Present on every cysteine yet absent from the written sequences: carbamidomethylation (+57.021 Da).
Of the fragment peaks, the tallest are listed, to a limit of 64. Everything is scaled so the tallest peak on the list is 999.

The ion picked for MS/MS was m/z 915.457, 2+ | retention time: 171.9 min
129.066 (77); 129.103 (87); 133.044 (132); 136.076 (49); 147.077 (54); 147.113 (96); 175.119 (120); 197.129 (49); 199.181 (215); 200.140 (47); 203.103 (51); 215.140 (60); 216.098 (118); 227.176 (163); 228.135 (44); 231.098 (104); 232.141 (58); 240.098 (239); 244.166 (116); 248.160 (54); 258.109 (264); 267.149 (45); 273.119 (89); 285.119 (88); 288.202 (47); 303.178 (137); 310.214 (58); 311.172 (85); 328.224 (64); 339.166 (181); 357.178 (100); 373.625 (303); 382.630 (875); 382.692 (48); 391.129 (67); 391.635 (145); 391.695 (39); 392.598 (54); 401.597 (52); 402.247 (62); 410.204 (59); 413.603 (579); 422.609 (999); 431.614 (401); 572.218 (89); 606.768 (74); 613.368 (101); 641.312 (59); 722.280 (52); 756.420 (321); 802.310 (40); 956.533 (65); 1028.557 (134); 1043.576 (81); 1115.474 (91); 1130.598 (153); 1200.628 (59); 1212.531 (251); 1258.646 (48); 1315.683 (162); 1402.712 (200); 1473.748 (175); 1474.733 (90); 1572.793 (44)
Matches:
- EQVASGQSSSLPWAVAGR: 0.99
Mods: none; Monoisotopic mass: 1828.9068 Da; Cleavages seen: 13 of 17; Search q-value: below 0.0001; Species: Felis catus; Stretches of unproven order: E1-Q2, S10-L11, P12-A14
Interpreted peaks: y1 (175.119), int(ASG) (216.098), int(VAG) (228.135), y2 (232.141), b2-18 (240.098), b2 (258.109), int(SGQ) (273.119), y3 (303.178), b3-18 (339.166), b3 (357.178), y4 (402.247), b4-18 (410.204), y7 (756.420), y9 (956.533), y10 (1043.576), y11 (1130.598), y12 (1258.646), y13 (1315.683), y14 (1402.712), y15 (1473.748)

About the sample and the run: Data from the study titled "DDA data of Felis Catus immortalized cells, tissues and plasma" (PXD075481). Sampled organism(s): Felis catus. The sample: material: brain tissue; health: healthy. Proteolysis was carried out with trypsin. Acquisition: HCD on Q Exactive HF.